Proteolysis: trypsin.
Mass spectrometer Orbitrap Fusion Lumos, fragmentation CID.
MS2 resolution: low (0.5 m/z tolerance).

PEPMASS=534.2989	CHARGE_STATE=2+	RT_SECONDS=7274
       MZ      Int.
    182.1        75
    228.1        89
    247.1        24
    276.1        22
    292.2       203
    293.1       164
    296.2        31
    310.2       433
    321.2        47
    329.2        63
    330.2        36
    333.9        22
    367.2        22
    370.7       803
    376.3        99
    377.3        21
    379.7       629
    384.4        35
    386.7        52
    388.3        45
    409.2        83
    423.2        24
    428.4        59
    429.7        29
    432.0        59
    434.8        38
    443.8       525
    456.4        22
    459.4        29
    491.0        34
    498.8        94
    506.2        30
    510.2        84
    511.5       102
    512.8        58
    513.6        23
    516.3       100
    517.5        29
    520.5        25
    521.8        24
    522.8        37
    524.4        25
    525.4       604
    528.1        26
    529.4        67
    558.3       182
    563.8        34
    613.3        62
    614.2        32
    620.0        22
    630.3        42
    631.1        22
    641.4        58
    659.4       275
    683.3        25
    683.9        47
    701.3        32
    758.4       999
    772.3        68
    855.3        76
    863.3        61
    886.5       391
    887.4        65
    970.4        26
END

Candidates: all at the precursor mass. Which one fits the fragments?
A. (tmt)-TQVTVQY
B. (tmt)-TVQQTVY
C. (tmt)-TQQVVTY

Candidate A. Matched fragment ions of the b and y series: 9 for A, 4 for B and 3 for C.

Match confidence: confident
Identified fragments:
m/z 182.1: y1 +Y
m/z 310.2: y2 +Q
m/z 409.2: y3 +V
m/z 510.2: y4 +T
m/z 459.4: b2 +(tmt)-TQ
m/z 558.3: b3 +V
m/z 659.4: b4 +T
m/z 758.4: b5 +V
m/z 886.5: b6 +Q
m/z 292.2: y2-H2O
m/z 641.4: b4-H2O
m/z 525.4: parent-H2O²⁺
m/z 887.4: b6+i